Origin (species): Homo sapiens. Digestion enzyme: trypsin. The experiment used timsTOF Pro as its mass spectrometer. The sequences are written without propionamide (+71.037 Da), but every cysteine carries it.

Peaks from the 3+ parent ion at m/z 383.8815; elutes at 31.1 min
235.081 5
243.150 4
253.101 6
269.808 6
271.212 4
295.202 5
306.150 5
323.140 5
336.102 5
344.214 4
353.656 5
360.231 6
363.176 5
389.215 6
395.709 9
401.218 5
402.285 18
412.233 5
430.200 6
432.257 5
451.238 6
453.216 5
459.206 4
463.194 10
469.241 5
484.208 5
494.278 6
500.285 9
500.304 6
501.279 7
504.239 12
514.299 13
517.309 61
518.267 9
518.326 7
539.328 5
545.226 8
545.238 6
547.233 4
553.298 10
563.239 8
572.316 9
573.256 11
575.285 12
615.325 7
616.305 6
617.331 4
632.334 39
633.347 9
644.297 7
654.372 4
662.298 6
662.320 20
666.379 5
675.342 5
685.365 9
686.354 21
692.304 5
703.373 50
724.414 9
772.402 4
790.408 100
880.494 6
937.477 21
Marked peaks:
y7+: 790.408
y4+: 517.309
y6+: 703.373
y5+: 632.334
y6-NH3+: 686.354
y8+: 937.477
y3+: 402.285
y6-H2O+: 685.365
b5-H2O+: 500.285
y7++: 395.709
b6-H2O+: 615.325
b3+: 360.231
y8++: 469.241
y7-H2O+: 772.402
Peptide: VLFSADDRVK, probability 99%
Mass error: +3.2 ppm
Matched intensity: 52%
Cleavages seen: 6 of 9
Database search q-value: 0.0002
Taxon: Homo sapiens
Observed mass: 1148.623 Da
Residues the ladder does not order: V1-L2, R8-K10